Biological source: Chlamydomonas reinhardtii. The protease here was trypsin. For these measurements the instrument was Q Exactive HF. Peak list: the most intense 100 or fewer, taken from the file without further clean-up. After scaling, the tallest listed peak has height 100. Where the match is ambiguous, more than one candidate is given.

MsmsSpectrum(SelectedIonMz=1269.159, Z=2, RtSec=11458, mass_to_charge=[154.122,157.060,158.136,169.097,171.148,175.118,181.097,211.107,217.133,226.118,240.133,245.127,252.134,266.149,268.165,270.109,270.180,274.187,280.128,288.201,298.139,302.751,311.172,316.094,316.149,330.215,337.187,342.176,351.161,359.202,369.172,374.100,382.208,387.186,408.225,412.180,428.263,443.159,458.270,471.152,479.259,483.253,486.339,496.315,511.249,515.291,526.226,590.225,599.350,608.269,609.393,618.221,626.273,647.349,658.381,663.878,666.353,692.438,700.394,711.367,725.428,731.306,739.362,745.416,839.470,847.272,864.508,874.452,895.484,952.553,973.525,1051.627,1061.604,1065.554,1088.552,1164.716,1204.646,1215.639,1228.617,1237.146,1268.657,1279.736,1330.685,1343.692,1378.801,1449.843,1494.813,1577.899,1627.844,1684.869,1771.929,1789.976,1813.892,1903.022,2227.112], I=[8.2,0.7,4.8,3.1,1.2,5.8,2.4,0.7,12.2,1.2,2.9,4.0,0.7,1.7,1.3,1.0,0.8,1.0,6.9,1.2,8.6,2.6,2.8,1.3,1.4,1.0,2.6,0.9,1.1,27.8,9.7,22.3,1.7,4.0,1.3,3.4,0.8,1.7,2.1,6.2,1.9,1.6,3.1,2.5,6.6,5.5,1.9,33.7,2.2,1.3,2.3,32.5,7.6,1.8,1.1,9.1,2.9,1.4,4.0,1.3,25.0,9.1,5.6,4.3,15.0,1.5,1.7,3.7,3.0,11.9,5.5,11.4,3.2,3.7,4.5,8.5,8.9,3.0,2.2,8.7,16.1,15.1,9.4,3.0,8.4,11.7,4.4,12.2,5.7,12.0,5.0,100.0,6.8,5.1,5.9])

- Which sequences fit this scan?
    QDM(ox)PFLPDGAAVDIVLNPLGVPSR, high, 99%

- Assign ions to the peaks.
  175.12,y1
245.13,y2-NH3
268.17,int(PLG)
270.11,int(PDG)
270.18,int(LGV)
342.18,y3-NH3
359.20,y3
374.10,b3-NH3
382.21,int(NPLG)
412.18,int(PDGAA)
458.27,y4
471.15,b4-NH3
511.25,int(PDGAAV)
515.29,y5
618.22,b5-NH3
725.43,y7
731.31,b6-NH3
839.47,y8
895.48,y18++
952.55,y9
1051.63,y10
1164.72,y11
1237.15,precursor-CH4SO++
1279.74,y12
1378.80,y13
1449.84,y14
1577.90,y16
1789.98,y18

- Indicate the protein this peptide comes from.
  DNA-directed RNA polymerase subunit beta C-terminal section (rpoB2, Q8HTL7), residues 349 to 372.

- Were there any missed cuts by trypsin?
  It has none.